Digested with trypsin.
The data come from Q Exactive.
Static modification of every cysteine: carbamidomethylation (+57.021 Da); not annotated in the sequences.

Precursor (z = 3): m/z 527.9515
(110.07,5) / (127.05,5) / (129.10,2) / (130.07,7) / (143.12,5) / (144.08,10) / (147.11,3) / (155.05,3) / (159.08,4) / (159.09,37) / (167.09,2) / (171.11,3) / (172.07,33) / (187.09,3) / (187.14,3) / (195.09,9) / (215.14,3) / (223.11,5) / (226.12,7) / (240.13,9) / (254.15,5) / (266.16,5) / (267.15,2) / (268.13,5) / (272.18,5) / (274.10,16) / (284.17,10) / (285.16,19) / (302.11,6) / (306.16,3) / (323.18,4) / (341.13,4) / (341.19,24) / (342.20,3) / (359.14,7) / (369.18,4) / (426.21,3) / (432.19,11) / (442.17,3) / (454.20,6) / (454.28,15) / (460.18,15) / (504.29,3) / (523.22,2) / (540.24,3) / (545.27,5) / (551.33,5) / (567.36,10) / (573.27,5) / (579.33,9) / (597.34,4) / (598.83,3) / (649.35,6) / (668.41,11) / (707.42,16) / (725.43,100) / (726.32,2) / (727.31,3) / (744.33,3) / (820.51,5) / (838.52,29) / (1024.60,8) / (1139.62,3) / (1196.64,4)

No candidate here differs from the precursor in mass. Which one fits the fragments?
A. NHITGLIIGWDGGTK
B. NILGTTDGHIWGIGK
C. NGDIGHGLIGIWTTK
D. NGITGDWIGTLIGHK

Candidate D, NGITGDWIGTLIGHK.

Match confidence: very high, 99%
Fragment assignments:
110.07,imm(H)
129.10,y(1)-H2O
143.12,internal GI-CO
144.08,a(2)
147.11,y(1)
155.05,b(2)-NH3
159.08,internal TG
159.09,imm(W)
167.09,internal GH-CO
171.11,internal GI
172.07,b(2)
187.14,internal IT-CO
195.09,internal GH
215.14,internal IT
266.16,y(2)-H2O
267.15,b(3)-H2O
268.13,b(3)-NH3
274.10,internal TGD
284.17,y(2)
285.16,b(3)
302.11,internal DW
323.18,y(3)-H2O
341.19,y(3)
359.14,internal GDW
369.18,b(4)-NH3
454.28,y(4)
460.18,internal TGDW
504.29,y(9)-NH3^2+
540.24,b(6)-H2O
567.36,y(5)
598.83,y(11)^2+
649.35,y(12)^2+
668.41,y(6)
707.42,y(7)-H2O
725.43,y(7)
726.32,b(7)-H2O
727.31,b(7)-NH3
744.33,b(7)
820.51,y(8)-H2O
838.52,y(8)
1024.60,y(9)
1139.62,y(10)
1196.64,y(11)